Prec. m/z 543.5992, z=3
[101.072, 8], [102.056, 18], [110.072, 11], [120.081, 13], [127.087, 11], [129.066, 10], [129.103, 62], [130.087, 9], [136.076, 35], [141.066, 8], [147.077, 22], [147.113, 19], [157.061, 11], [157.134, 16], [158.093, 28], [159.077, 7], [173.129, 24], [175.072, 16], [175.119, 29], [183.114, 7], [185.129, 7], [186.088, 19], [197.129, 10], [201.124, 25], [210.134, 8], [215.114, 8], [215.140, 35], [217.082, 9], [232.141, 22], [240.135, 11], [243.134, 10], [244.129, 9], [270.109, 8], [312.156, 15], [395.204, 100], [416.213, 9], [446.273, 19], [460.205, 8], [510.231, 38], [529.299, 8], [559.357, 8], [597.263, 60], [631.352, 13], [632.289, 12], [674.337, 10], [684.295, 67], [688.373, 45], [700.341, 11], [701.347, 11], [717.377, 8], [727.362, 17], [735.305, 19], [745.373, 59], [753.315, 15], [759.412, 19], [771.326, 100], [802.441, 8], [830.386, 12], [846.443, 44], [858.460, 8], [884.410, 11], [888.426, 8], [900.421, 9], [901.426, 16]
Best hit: ISEKDTALSSSDYGR
Confidence in the match: secure, 99%
Competing matches: n/a
Formula: C67H109N19O28 | Calculated monoisotopic mass: 1627.7689 Da | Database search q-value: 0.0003 | Source protein: Spectrin alpha chain, non-erythrocytic 1-like (LOC116308157, A0A6P8J9G7) | Protein positions: 1196-1210 | Precursor neutral mass: 1627.776 Da | Order not fixed by the main ion series: I1-S2, E3-T6
Matched peaks: y1+ = 175.12; y2+ = 232.14; y3+ = 395.20; y4+ = 510.23; y5+ = 597.26; y6+ = 684.30; y7+ = 771.33; y8+ = 884.41; b2+ = 201.12; b6+ = 674.34; b7+ = 745.37; b8+ = 858.46; y1-NH3+ = 158.09; y2-NH3+ = 215.11; y7-H2O+ = 753.32; b2-H2O+ = 183.11; b3-H2O+ = 312.16; b7-H2O+ = 727.36; a2+ = 173.13; a7+ = 717.38; int(SS-CO) = 147.08; int(SS-H2O) = 157.06; int(AL-CO) = 157.13; int(SS) = 175.07; int(AL) = 185.13; int(SE) = 217.08; int(KD) = 244.13; int(KDTA) = 416.21; int(SEKD) = 460.21; E immonium = 102.06; Y immonium = 136.08

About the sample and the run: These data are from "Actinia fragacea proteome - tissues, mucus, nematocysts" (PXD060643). The sample analysed here came from Actinia fragacea. Experimental condition: extract: SDT buffer protein extract, trypsin digest. Enzymatic digestion was performed using trypsin. Precursors were fragmented using HCD; instrument: Q Exactive HF.